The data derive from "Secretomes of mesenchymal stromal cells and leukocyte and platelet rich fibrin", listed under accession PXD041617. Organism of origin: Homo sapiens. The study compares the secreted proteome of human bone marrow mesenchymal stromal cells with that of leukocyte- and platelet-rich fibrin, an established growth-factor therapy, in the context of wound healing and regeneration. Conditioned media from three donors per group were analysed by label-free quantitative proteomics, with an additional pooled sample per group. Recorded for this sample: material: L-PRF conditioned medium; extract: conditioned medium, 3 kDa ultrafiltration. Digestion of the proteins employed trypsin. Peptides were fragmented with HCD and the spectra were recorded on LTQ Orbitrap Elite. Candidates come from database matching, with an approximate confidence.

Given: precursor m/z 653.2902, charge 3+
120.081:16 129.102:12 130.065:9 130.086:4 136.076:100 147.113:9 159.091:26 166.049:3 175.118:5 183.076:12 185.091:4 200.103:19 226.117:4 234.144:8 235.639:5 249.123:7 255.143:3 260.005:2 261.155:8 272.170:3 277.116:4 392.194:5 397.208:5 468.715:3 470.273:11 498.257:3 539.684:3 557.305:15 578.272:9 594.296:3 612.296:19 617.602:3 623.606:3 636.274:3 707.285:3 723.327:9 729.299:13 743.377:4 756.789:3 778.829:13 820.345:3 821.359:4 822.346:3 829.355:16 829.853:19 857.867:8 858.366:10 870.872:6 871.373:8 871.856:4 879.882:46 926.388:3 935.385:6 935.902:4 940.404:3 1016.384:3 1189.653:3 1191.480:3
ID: AQTTVTC(+57.02)MENGWSPTPR and a sodium ion in place of a proton (+21.982 Da), position not fixed by the fragments [90%]
Protein: Complement factor H (CFH, P08603) | Protein positions: 425-441
Peak identities:
- 159.09: Imm-W
- 175.12: y1
- 183.08: b2-NH3
- 185.09: internal-SP
- 200.10: b2
- 235.64: y4^2
- 255.14: y2-NH3
- 272.17: y2
- 392.19: y7-NH3^2
- 470.27: y4
- 557.31: y5
- 729.30: y12^2
- 743.38: y6
- 778.83: y13^2
- 820.35: y14-H2O^2
- 829.36: y14^2
- 829.85: y14^2+i
- 870.87: y15-H2O^2
- 871.37: y15-NH3^2
- 879.88: y15^2
- 935.39: y16-NH3^2